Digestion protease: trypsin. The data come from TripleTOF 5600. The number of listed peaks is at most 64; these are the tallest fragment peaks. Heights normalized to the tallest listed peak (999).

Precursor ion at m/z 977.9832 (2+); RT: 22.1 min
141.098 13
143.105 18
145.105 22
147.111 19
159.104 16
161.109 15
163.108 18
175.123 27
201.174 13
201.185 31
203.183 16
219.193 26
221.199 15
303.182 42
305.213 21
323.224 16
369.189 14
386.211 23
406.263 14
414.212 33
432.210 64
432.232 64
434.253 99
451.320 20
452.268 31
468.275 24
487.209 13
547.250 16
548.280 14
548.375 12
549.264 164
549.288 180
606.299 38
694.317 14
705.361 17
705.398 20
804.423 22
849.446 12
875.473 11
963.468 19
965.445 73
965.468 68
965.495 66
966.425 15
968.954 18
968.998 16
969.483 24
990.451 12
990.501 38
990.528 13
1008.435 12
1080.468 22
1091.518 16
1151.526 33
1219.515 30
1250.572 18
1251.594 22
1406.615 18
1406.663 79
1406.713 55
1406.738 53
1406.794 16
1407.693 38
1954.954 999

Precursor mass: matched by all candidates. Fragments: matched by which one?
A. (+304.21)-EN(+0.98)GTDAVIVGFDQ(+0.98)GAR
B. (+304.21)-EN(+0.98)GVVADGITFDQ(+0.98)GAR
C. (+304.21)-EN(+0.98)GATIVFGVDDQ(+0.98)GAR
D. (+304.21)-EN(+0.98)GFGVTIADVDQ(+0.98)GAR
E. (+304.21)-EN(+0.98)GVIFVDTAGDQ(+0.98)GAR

B ((+304.21)-EN(+0.98)GVVADGITFDQ(+0.98)GAR). A count of matched b and y ions gives 7 for A, 12 for B, 8 for C, 6 for D and 8 for E.

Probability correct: 99%
Explained peaks: 1954.954 is precursor, 549.288 is b(2), 434.253 is b(1), 965.468 is y(9), 1406.713 is y(14), 303.182 is y(3), 606.299 is b(3), 990.501 is b(7), 414.212 is y(4)-H2O, 1151.526 is y(11), 969.483 is precursor-NH3++, 305.213 is tag ion, 705.361 is b(4), 968.998 is precursor-H2O++, 547.250 is y(5), 694.317 is y(6), 406.263 is a(1), 875.473 is b(6)